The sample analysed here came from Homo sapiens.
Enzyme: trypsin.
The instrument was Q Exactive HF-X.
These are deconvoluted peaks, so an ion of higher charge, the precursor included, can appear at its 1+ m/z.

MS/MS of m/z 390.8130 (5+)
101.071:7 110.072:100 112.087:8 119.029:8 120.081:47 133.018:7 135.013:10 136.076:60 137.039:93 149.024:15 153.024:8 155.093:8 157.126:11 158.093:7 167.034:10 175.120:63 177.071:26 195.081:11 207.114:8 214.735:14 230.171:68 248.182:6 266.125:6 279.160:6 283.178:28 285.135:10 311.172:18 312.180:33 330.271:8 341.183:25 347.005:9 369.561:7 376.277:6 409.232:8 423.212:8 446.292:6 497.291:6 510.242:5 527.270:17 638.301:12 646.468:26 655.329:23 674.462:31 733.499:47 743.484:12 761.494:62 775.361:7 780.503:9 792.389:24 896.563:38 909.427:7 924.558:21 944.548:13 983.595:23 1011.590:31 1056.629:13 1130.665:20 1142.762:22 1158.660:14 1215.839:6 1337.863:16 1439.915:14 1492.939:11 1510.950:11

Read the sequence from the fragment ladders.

The precursor's neutral mass is 1949.029 Da, given m/z 390.8130 and charge 5+.

y series, reading in from the C-terminus, initial value water plus a proton (19.018):
y1 175.120: +156.102 = R
y2 312.180: +137.060 = H
y4 527.270: +215.090 = a gap that may be N + T, or Q + S (this step gives no order)
y5 655.329: +128.059 = Q
y6 792.389: +137.060 = H
Delta mass, final y ion to intact peptide (MH+): 1157.65 = a gap of unknown composition

The b series is read from the N-terminus and starts from a proton (1.007):
b2 674.462: +673.455 = a gap that may be K(+229.16) + S, after taking off the terminal +229.16 (this step gives no order)
b3 761.494: +87.032 = S
b4 924.558: +163.064 = Y
b5 1011.590: +87.032 = S
b6 1158.660: +147.070 = F

That gives [gap 673.455]SYSFHQ[gap 215.090]HR; these steps do not settle the rest.

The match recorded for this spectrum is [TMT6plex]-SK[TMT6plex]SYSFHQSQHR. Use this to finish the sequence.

673.455: [TMT6plex]-SK[TMT6plex], 673.453 by calculation
215.090: SQ, 215.091 by calculation
Total: 1949.027 Da calculated, 1949.029 Da from the precursor.

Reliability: 99%
Marked peaks: 101.071 is Imm-Q, 110.072 is Imm-H, 112.087 is Imm-R-NH3, 120.081 is Imm-F, 136.076 is Imm-Y, 158.093 is y1-NH3, 175.120 is y1, 230.171 is intact tag, 266.125 is internal HQ, 285.135 is internal FH, 312.180 is y2, 423.212 is y3-NH3, 497.291 is b5-H2O²⁺, 510.242 is y4-NH3, 527.270 is y4, 638.301 is y5-NH3, 646.468 is a2, 655.329 is y5, 674.462 is b2, 733.499 is a3, 743.484 is b3-H2O, 761.494 is b3, 775.361 is y6-NH3, 792.389 is y6, 896.563 is a4, 924.558 is b4, 983.595 is a5, 1011.590 is b5, 1130.665 is a6, 1158.660 is b6